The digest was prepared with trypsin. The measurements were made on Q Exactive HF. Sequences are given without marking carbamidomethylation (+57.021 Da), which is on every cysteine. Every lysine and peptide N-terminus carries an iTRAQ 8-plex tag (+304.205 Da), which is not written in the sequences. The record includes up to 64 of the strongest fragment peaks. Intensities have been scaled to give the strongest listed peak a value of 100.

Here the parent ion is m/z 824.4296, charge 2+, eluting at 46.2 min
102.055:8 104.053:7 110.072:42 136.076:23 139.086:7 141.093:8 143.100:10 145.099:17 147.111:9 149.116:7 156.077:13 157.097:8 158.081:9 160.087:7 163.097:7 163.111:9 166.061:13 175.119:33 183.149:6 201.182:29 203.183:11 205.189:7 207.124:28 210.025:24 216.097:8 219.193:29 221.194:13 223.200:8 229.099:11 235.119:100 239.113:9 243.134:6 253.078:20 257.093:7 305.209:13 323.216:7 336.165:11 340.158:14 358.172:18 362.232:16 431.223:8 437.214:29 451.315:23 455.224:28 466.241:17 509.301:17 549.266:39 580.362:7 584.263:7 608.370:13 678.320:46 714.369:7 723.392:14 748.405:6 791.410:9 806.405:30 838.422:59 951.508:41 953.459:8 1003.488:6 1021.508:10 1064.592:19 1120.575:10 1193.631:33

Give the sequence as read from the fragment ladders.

Given a precursor m/z of 824.4296 and a charge of 2+, the neutral mass equals 1646.845 Da.

y-ion ladder, read starting at the C-terminus, from H2O plus a proton (19.018):
y? 358.172: +339.154 = an unassigned stretch
y? 455.224: +97.052 = P
y? 584.263: +129.039 = E
Taking the last y ion from MH+ leaves 1063.59 = an unassigned stretch

With a proton (1.007) as the starting point, the b ladder from the N-terminus reads:
b1 362.232: +361.225 = G with the terminal +304.21
b2 509.301: +147.069 = F
b3 608.370: +99.069 = V
b4 723.392: +115.022 = D
b5 838.422: +115.030 = D
b6 951.508: +113.086 = L/I
b7 1064.592: +113.084 = L/I
b8 1193.631: +129.039 = E

Reading, N- to C-terminus: GFVDDLLEP{339.154} (unresolved stretches are given as masses). L is written for L/I.

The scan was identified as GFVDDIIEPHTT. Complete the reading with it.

Gap 339.154 -> HTT (339.154)
The peptide's calculated mass is 1646.846 Da.

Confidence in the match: 99%
Peak assignments:
102.055  y1-H2O+
110.072  immonium H
305.209  cleaved tag
336.165  int PHT
340.158  y3-H2O+
358.172  y3+
362.232  b1+
437.214  y4-H2O+
455.224  y4+
509.301  b2+
584.263  y5+
608.370  b3+
714.369  b10++
723.392  b4+
838.422  b5+
951.508  b6+
1064.592  b7+
1193.631  b8+